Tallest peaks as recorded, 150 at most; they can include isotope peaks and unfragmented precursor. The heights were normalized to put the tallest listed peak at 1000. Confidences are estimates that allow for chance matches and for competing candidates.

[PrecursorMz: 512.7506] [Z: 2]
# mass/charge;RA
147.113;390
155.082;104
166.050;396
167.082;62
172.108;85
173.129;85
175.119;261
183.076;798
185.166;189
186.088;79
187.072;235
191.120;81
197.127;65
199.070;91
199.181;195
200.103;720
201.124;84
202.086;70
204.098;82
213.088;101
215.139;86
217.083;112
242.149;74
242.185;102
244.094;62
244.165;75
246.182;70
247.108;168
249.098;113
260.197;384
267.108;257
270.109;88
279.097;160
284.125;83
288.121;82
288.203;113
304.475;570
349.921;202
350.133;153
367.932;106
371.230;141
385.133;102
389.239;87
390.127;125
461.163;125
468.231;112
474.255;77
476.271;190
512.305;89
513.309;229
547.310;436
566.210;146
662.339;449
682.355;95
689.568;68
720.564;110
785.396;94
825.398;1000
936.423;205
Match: AQYDASELK (0.99)
Elemental formula: C44H69N11O17
Calculated monoisotopic mass: 1023.4873 Da
Precursor error: -0.6 ppm
Bond coverage: 7 of 8
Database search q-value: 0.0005
Assignments:
825.398 → y7
183.076 → b2-NH3
200.103 → b2
662.339 → y6
547.310 → y5
147.113 → y1
260.197 → y2
187.072 → internal DA
936.423 → y8-NH3
476.271 → y4
279.097 → internal YD
350.133 → internal YDA
371.230 → y3-H2O
461.163 → b4-NH3
217.083 → internal SE
468.231 → y8-H2O^2
242.185 → y2-H2O
199.070 → internal SE-H2O
270.109 → internal ASE-H2O
389.239 → y3
172.108 → a2
288.121 → internal ASE

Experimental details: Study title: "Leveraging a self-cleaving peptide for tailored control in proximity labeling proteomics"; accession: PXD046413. Sample origin: Homo sapiens. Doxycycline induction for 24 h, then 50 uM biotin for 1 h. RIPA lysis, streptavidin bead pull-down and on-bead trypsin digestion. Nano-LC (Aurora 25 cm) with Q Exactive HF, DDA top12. Sample conditions: material: cells; extract: streptavidin pull-down of biotinylated proteins. The proteins had been digested by trypsin. For these measurements the instrument was Q Exactive HF. Processing: isotope clusters collapsed and converted to charge 1; other peaks left as measured.